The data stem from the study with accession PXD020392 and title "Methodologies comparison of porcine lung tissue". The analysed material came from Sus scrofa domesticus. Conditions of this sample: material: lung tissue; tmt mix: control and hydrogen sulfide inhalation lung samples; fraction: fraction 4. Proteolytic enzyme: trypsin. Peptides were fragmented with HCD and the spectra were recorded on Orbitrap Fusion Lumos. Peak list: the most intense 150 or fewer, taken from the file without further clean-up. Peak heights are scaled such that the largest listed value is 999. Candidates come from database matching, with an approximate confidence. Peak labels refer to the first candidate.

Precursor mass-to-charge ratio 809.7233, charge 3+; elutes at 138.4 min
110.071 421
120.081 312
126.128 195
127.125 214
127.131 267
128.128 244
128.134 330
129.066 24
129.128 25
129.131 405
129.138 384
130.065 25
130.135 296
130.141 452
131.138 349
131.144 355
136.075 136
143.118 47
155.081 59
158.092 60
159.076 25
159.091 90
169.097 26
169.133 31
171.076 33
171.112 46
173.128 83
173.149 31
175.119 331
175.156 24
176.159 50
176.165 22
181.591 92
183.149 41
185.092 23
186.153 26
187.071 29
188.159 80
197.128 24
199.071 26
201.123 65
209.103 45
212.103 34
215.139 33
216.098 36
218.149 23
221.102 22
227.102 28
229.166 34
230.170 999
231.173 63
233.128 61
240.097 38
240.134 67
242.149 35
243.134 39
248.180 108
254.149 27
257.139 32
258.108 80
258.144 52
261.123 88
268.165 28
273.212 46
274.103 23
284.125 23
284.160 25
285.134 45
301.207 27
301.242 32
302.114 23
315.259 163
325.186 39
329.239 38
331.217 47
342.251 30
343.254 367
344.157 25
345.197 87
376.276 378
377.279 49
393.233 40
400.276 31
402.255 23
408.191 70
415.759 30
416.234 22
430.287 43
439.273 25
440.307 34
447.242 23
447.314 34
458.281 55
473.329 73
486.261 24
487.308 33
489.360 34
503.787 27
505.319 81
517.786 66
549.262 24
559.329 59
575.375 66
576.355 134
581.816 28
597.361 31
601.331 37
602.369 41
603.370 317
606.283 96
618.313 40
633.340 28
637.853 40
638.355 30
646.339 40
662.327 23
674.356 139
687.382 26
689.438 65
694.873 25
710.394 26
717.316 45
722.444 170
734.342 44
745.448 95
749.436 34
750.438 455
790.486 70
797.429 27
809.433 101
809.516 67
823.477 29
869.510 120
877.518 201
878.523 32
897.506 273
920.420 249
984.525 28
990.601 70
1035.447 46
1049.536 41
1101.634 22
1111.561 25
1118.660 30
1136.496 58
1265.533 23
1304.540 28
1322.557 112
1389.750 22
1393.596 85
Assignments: y1 +R at 175.119, y5 at 549.262, y6 +G at 606.283, y7 +Q at 734.342, y8 +W at 920.420, y9 +D at 1035.447, y10 +T at 1136.496, y11 +E at 1265.533, y12 +G at 1322.557, y13 +A at 1393.596, b1 +(tmt)-L at 343.254, b2 +P at 440.307, b3 +Y at 603.370, b4 +F at 750.438, b5 +F at 897.506, b6²⁺ +H at 517.786, b8²⁺ +AG at 581.816, b9²⁺ +E at 646.339, y1-NH3 at 158.092, y3-NH3 at 344.157, y4-NH3²⁺ at 216.098, y7-NH3 at 717.316, y12-H2O at 1304.540, a1 at 315.259, a3 at 575.375, a4 at 722.444, a5 at 869.510, internal-AG at 129.066, internal-GT at 159.076, internal-GE at 187.071, internal-HA at 209.103, internal-PY-CO at 233.128, internal-AGE-H2O at 240.097, internal-FH-CO at 257.139, internal-AGE at 258.108, internal-PY at 261.123, internal-SAD at 274.103, internal-FH at 285.134, internal-DW at 302.114, internal-PYF at 408.191, imm. H at 110.071, imm. F at 120.081, imm. Y at 136.075, imm. W at 159.091, tag ion at 230.170, tag reporter at 126.128, tag reporter at 127.125, tag reporter at 127.131, tag reporter at 128.128, tag reporter at 128.134, tag reporter at 129.128, tag reporter at 129.131, tag reporter at 129.138, tag reporter at 130.135, tag reporter at 130.141, tag reporter at 131.138, tag reporter at 131.144, tag ion 13C at 231.173
Best hit: (tmt)-LPYFFHAGETDWQGTSADR, confident, 99%
Molecular formula: C108[13C]4H156N27[15N]O33
Calculated monoisotopic mass: 2426.1494 Da
Intensity explained: 68%
Backbone bonds with an ion: 15 of 18
Measured neutral mass: 2426.148 Da